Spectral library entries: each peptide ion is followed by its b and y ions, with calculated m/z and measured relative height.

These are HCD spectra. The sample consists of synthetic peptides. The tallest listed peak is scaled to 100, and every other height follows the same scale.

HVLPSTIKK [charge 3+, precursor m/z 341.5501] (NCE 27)
147.113 15 y_1
194.650 2 y_3²⁺
224.139 2 b_4²⁺
237.135 28 b_2
245.173 4 y_4²⁺
267.655 1 b_5²⁺
275.208 22 y_2
337.216 10 y_6²⁺
350.219 100 b_3
388.292 14 y_3
393.758 2 y_7²⁺
438.769 1 b_8²⁺
447.271 1 b_4
489.340 22 y_4
534.303 6 b_5
576.372 19 y_5
635.351 3 b_6
673.424 9 y_6

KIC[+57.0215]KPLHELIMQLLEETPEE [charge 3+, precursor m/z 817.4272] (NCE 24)
148.060 28 y_1
277.103 11 y_2
374.156 93 y_3
475.203 8 y_4
616.863 4 b_10²⁺
682.383 4 b_11²⁺
746.412 6 b_12²⁺
802.954 18 b_13²⁺
859.496 17 b_14²⁺
924.018 15 b_15²⁺
988.539 25 b_16²⁺
1039.063 100 b_17²⁺
1087.589 5 b_18²⁺
1152.110 15 b_19²⁺

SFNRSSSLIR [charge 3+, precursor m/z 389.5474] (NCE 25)
175.119 5 y_1
201.147 1 y_3²⁺
235.108 4 b_2
244.663 1 y_4²⁺
253.130 1 b_4²⁺
288.179 1 y_5²⁺
288.203 7 y_2
296.646 1 b_5²⁺
401.287 6 y_3
409.746 3 y_7²⁺
466.767 100 y_8²⁺
488.319 10 y_4
505.252 1 b_4
540.301 28 y_9²⁺
575.351 3 y_5
592.284 1 b_5
662.383 2 y_6
679.316 2 b_6
766.348 1 b_7
879.432 1 b_8

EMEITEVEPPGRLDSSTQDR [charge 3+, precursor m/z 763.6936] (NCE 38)
175.119 28 y_1
261.090 20 b_2
290.146 2 y_2
390.133 14 b_3
418.204 1 y_3
503.217 1 b_4
567.779 2 y_10²⁺
606.284 2 y_5
616.305 8 y_11²⁺
664.831 100 y_12²⁺
693.316 23 y_6
729.353 10 y_13²⁺
778.887 19 y_14²⁺
808.343 3 y_7
843.408 19 y_15²⁺
885.914 2 b_16²⁺
893.932 44 y_16²⁺
921.427 6 y_8
950.474 11 y_17²⁺
1014.995 8 y_18²⁺
1134.550 1 y_10
1155.524 4 b_10